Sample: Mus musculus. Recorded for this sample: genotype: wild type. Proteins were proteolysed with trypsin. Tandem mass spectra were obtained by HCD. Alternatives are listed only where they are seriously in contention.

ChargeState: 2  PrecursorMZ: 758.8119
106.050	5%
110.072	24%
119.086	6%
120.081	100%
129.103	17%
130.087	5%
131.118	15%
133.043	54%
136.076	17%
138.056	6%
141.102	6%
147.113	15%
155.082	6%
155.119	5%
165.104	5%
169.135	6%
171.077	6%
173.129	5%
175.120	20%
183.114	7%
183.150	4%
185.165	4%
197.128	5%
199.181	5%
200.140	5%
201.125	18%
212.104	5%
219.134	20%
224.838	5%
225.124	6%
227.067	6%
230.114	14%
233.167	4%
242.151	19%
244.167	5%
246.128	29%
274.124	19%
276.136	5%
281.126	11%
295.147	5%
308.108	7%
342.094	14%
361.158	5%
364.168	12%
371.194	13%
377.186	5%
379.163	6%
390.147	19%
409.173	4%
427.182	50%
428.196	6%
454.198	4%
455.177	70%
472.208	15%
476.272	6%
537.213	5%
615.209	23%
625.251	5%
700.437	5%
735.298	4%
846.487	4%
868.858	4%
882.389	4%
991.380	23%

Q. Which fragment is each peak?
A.
mz,ion
120.08,immonium F
455.18,b4
133.04,immonium C(cam)
427.18,a4
991.38,b8
615.21,b5
219.13,y2
390.15,int. C[+57.0215]TQ
201.13,y2-H2O
342.09,b3
379.16,y3
227.07,b2
537.21,int. C[+57.0215]TQF
377.19,int. TQF
361.16,y3-H2O
106.05,y1

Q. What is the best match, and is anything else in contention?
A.
#1 [-17.0265]-QDDLC[+57.0215]TQFFC[+57.0215]LS	firm, 99%

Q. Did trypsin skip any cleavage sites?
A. There are none.

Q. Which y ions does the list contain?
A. y1, y2 and y3.

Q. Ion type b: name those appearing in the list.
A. b2, b3, b4, b5 and b8.

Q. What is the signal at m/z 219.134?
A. What appears at m/z 219.134 is y2, namely the last 2 residues (LS), charge 1+.